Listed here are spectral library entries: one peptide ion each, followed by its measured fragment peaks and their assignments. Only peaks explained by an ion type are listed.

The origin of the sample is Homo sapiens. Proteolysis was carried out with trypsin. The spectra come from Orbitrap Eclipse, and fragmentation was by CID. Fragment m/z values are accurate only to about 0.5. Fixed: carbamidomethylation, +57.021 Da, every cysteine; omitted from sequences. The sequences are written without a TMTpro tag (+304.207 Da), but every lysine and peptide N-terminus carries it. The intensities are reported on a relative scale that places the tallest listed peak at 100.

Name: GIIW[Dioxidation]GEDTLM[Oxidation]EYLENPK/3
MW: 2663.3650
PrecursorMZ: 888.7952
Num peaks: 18
451.47 24 y1
548.33 100 y2
549.43 30 y2 isotope
588.49 10 b3
604.75 20 b8++
661.46 8 b9++
662.48 17 y3
735.18 21 b10++
791.50 29 y4
806.49 12 b4
928.75 8 b13-H2O++
937.85 25 b13++
992.48 11 b6
1059.41 8 b15++
1179.65 7 y7-NH3
1303.60 7 b9-H2O
1321.88 13 b9
1597.72 10 b11
ID confidence: very likely, 90%

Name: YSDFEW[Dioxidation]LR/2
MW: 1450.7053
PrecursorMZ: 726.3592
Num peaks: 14
468.33 17 b1
489.26 33 y3-NH3
506.34 18 y3
670.41 92 b3
717.46 89 parent-H2O++
782.45 100 y5
783.54 5 y5 isotope
817.41 10 b4
897.55 6 y6
946.46 27 b5
984.52 20 y7
1164.54 14 b6
1277.69 9 b7
1278.69 5 b7 isotope
ID confidence: very likely, 90%

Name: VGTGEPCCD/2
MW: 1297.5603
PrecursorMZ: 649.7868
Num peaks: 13
294.05 3 y2
376.26 2 a1
404.34 9 b1
533.21 2 y4-H2O
551.14 89 y4
552.12 6 y4 isotope
640.87 3 parent-H2O++
730.50 4 b5-H2O
737.23 3 y6
748.47 100 b5
749.41 4 b5 isotope
895.27 13 y8
1005.55 6 b7
ID confidence: near certain, 99%

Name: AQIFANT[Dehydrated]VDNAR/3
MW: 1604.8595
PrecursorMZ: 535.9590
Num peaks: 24
329.24 13 y6++
360.20 6 y3
376.33 3 b1
382.74 46 b4++
386.28 30 y7++
421.82 27 y8++
475.27 19 y4
495.28 35 y9++
504.32 36 b2
505.47 4 b2 isotope
508.12 13 b7-H2O++
574.36 12 y5
617.45 100 b3
618.48 6 b3 isotope
657.31 6 y6
764.51 24 b4
765.45 3 b4 isotope
771.41 69 y7
772.41 13 y7 isotope
835.49 10 b5
842.42 48 y8
843.51 12 y8 isotope
949.59 13 b6
989.52 8 y9
ID confidence: very likely, 90%